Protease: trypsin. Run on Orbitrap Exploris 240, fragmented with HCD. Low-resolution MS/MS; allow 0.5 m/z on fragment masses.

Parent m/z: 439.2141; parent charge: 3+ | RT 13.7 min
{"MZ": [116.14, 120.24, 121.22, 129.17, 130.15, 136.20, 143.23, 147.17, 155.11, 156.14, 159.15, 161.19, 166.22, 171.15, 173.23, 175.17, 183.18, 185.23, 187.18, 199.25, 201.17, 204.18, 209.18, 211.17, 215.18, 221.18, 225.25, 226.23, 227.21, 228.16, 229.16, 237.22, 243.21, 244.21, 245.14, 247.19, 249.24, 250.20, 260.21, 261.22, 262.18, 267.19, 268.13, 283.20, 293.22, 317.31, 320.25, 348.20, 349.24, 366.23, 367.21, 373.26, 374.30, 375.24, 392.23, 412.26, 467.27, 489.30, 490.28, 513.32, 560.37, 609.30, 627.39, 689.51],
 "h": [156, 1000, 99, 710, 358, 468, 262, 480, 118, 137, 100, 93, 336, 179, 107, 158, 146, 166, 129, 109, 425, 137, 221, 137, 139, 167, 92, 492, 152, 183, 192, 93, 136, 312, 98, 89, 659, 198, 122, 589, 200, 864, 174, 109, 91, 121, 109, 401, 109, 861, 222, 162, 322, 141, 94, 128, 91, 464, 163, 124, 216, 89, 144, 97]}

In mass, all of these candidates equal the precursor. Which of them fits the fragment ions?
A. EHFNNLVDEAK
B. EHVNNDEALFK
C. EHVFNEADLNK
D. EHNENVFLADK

C
Matched ions (b and y): 2 for A, 5 for B, 13 for C and 3 for D.

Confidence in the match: confident, 99%
Fragment assignments: F immonium = 120.24 | y1-H2O = 129.17 | y1 = 147.17 | y2-H2O = 243.21 | y2 = 261.22 | b2 = 267.19 | b3-H2O = 348.20 | b3 = 366.23 | b3 M+1 = 367.21 | y3 = 374.30 | y4 = 489.30 | y4 M+1 = 490.28 | b4 = 513.32 | y5 = 560.37 | b5-H2O = 609.30 | b5 = 627.39